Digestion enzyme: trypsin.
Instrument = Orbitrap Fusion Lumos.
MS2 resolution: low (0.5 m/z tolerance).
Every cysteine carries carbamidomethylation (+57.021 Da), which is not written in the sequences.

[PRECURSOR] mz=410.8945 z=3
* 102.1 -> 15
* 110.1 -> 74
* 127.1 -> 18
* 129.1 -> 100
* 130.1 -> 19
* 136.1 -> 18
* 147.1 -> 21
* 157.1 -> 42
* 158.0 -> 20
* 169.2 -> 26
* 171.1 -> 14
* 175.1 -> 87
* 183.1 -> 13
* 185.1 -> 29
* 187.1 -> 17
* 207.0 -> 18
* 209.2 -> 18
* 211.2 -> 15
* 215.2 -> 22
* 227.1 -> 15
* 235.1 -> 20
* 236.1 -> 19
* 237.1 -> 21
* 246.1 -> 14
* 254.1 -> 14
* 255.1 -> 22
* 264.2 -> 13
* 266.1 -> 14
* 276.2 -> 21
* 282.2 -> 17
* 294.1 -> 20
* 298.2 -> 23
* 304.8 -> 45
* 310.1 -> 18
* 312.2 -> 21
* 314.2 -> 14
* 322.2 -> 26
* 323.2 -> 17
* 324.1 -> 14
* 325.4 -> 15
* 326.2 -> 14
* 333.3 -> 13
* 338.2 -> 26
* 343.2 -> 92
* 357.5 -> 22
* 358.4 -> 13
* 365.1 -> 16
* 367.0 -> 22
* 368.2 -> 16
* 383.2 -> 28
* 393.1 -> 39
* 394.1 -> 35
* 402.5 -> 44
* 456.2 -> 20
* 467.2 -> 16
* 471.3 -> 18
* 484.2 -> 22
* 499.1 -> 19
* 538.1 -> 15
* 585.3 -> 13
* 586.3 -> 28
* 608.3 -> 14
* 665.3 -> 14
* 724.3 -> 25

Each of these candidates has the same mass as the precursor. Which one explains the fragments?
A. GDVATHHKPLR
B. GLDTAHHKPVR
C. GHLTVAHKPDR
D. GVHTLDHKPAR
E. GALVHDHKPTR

It is D, GVHTLDHKPAR. Ion types: b and y; matched: 4 for A, 5 for B, 4 for C, 13 for D and 4 for E.

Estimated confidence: almost certain
Ions assigned: 110.1 = immonium H | 129.1 = a2 | 157.1 = b2 | 175.1 = y1 | 246.1 = y2 | 266.1 = a3 | 276.2 = b3-H2O | 294.1 = b3 | 304.8 = y5^2 | 312.2 = b6^2 | 343.2 = y3 | 471.3 = y4 | 538.1 = y9^2 | 608.3 = y5